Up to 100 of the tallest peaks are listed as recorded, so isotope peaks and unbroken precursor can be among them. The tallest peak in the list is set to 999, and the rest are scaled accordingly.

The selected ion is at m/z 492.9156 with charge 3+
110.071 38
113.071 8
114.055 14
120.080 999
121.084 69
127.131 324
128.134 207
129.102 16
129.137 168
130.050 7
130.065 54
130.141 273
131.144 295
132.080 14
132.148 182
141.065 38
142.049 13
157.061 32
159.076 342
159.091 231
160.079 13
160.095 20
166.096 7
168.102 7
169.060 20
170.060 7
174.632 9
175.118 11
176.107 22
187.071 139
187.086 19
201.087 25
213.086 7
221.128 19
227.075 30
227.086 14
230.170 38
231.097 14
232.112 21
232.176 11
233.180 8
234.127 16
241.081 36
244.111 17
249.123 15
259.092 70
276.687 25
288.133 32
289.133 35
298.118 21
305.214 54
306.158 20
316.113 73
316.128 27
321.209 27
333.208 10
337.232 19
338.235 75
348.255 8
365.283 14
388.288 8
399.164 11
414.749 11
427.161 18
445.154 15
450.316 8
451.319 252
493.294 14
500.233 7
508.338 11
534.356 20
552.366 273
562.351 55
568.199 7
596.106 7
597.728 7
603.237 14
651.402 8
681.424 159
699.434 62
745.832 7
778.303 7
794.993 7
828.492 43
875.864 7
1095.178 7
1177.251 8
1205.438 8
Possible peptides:
1. DAEEWFFTK[TMTpro] [almost certain, 99%]
Calculated monoisotopic mass: 1475.7257 Da | Precursor mass error: -0.5 ppm | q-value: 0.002 | Precursor neutral mass: 1475.725 Da | Stretches of unproven order: D1-A2, W5-F6
Fragment assignments: 120.08 [imm. F] | 121.08 [imm. F isotope] | 127.13 [reporter] | 128.13 [reporter] | 129.14 [reporter] | 130.14 [reporter] | 131.14 [reporter] | 132.15 [reporter] | 159.08 [a2] | 159.09 [imm. W] | 160.08 [a2 isotope] | 160.10 [imm. W isotope] | 169.06 [b2-H2O] | 187.07 [b2] | 201.09 [internal-AE] | 221.13 [internal-FT-CO] | 231.10 [internal-EE-CO] | 241.08 [internal-EE-H2O] | 249.12 [internal-FT] | 259.09 [internal-EE] | 276.69 [y2^2+] | 288.13 [internal-EW-CO] | 298.12 [internal-EW-H2O] | 305.21 [tag ion] | 316.11 [b3] | 316.13 [internal-EW] | 414.75 [y4-H2O^2+] | 445.15 [b4] | 451.32 [y1] | 534.36 [y2-H2O] | 552.37 [y2] | 681.42 [y3-H2O] | 699.43 [y3] | 778.30 [b6] | 828.49 [y4-H2O]

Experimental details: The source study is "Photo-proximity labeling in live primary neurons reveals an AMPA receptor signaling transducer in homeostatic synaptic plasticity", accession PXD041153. Sample origin: Rattus norvegicus. Photo-proximity labeling with antibody-conjugated flavin photocatalysts was used in live primary rat neurons to biotinylate and recover proteins near the GluA1 subunit of AMPA receptors. Enriched proteins were quantified by TMT multiplexed proteomics to find interactors, leading to a calcium sensor involved in homeostatic plasticity. The sample: material: primary neurons. The proteins underwent trypsin digestion. Instrument for these spectra: Orbitrap Exploris 480. The peak lists were processed by MaxQuant, which moves fragments of known charge to their 1+ m/z.